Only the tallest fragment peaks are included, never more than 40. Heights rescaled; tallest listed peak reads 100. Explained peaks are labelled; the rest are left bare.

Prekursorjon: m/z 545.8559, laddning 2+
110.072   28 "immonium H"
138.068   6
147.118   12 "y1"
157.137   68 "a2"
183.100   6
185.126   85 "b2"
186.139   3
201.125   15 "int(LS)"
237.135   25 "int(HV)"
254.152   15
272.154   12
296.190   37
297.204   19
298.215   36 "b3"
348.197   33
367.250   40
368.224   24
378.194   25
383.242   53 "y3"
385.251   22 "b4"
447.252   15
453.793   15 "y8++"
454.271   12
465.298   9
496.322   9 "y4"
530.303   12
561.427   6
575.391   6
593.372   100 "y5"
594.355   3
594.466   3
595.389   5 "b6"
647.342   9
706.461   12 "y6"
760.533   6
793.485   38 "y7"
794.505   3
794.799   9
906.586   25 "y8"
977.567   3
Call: LALSLPLHVK - 0.99
Molecular formula: C52H91N13O12 | Precursor mass error: +5.7 ppm | Matched intensity: 63% | Bonds covered: 7 of 9 | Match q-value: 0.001 | Neutral mass: 1089.697 Da | Stretches of unproven order: L1-A2, H8-V9

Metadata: This sample is of Ornithodoros moubata origin. The proteins underwent trypsin digestion. The mass spectrometer used for acquisition was TripleTOF 6600.